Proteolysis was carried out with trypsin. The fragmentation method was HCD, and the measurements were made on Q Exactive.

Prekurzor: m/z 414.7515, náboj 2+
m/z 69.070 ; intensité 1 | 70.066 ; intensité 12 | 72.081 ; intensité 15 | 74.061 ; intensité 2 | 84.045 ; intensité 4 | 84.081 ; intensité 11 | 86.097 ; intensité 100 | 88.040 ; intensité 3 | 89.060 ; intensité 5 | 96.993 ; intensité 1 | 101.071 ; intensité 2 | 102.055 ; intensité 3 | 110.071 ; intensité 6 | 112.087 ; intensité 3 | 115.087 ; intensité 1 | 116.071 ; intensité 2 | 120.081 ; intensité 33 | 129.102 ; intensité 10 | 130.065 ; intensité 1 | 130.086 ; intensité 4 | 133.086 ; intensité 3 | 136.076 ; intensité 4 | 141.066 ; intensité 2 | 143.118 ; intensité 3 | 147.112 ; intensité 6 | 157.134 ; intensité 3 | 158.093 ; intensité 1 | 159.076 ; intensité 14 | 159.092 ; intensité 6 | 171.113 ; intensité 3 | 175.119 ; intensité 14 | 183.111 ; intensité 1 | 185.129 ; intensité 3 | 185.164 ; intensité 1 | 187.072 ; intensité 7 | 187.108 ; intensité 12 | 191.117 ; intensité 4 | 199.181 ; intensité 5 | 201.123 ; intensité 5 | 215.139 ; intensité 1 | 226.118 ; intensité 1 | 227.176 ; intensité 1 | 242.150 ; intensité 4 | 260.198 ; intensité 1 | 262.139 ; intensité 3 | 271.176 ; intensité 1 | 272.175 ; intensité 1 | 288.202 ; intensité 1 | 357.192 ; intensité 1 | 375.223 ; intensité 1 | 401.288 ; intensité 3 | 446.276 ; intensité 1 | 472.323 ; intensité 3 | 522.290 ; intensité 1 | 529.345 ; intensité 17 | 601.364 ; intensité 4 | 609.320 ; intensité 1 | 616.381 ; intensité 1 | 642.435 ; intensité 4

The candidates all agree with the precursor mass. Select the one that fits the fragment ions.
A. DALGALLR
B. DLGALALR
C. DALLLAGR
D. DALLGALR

Option A: DALGALLR.

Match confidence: confident, 99%
Ions assigned: 86.097 -> L/I immonium; 88.040 -> a1; 112.087 -> R-NH3 immonium; 143.118 -> internal LG-CO; 157.134 -> internal AL-CO; 158.093 -> y1-NH3; 159.076 -> a2; 171.113 -> internal LG; 175.119 -> y1; 185.129 -> internal AL; 187.072 -> b2; 199.181 -> internal LL-CO; 227.176 -> internal LL; 242.150 -> internal ALG; 271.176 -> y2-NH3; 288.202 -> y2; 401.288 -> y3; 472.323 -> y4; 529.345 -> y5; 642.435 -> y6